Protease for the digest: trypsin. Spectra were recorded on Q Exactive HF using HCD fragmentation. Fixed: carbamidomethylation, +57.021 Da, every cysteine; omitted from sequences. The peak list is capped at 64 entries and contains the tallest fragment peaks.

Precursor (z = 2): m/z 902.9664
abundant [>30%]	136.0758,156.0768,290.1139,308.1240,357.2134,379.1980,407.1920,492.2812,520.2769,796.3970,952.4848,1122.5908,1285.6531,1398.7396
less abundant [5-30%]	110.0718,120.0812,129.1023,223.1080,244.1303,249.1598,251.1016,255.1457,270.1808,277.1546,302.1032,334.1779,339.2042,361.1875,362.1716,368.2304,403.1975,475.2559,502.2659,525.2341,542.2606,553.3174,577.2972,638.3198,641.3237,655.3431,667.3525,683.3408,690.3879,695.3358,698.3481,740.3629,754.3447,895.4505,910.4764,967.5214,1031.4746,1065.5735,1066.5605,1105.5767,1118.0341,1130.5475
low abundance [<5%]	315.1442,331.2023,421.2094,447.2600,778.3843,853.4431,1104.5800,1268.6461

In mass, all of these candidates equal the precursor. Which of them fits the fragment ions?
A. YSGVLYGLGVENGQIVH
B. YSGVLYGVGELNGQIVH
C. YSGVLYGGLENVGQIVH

It's A: YSGVLYGLGVENGQIVH.

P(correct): 99%
Ions assigned: 156.0768 = y1 | 255.1457 = y2 | 368.2304 = y3 | 667.3525 = y6 | 796.3970 = y7 | 952.4848 = y9 | 1065.5735 = y10 | 1122.5908 = y11 | 1285.6531 = y12 | 1398.7396 = y13 | 251.1016 = b2 | 308.1240 = b3 | 407.1920 = b4 | 520.2769 = b5 | 683.3408 = b6 | 740.3629 = b7 | 853.4431 = b8 | 910.4764 = b9 | 778.3843 = y7-H2O | 1104.5800 = y11-H2O | 290.1139 = b3-H2O | 502.2659 = b5-H2O | 223.1080 = a2 | 379.1980 = a4 | 492.2812 = a5 | 655.3431 = a6 | 244.1303 = int. SGV | 249.1598 = int. LY-CO | 270.1808 = int. GVL | 277.1546 = int. LY | 334.1779 = int. LYG | 357.2134 = int. SGVL | 447.2600 = int. LYGL | 110.0718 = immonium H | 136.0758 = immonium Y